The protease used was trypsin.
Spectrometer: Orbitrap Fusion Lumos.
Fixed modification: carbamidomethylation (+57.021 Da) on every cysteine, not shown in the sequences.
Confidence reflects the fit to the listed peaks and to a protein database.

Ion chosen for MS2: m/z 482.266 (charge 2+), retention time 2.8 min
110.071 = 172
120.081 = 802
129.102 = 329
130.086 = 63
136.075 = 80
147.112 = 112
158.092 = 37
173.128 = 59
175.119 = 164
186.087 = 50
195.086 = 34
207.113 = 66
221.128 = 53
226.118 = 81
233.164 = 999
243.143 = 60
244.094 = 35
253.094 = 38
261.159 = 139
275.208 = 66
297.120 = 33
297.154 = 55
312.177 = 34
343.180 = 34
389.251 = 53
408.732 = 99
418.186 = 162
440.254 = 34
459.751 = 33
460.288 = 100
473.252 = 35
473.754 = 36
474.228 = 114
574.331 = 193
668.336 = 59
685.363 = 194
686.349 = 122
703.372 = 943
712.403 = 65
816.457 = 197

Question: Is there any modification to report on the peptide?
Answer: Nope.

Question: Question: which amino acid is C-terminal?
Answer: That is lysine (K).

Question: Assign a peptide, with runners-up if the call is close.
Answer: FIENANKK
How sure: confident

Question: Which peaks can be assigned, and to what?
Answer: [(120.081, "imm. F"), (129.102, "y1-H2O"), (130.086, "y1-NH3"), (147.112, "y1"), (158.092, "int(NA-CO)"), (186.087, "int(NA)"), (233.164, "a2"), (243.143, "int(NK)"), (244.094, "int(EN)"), (261.159, "b2"), (275.208, "y2"), (389.251, "y3"), (408.732, "y7++"), (460.288, "y4"), (473.754, "precursor-NH3++"), (574.331, "y5"), (685.363, "y6-H2O"), (686.349, "y6-NH3"), (703.372, "y6"), (816.457, "y7")]

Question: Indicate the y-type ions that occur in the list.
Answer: y1, y2, y3, y4, y5, y6 and y7.

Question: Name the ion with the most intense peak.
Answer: At m/z 233.164: a2, corresponding to the first 2 residues (FI), charge 1+, minus CO.

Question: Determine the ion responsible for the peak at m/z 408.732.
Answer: The ion at m/z 408.732 is y7++, corresponding to the last 7 residues (IENANKK), charge 2+.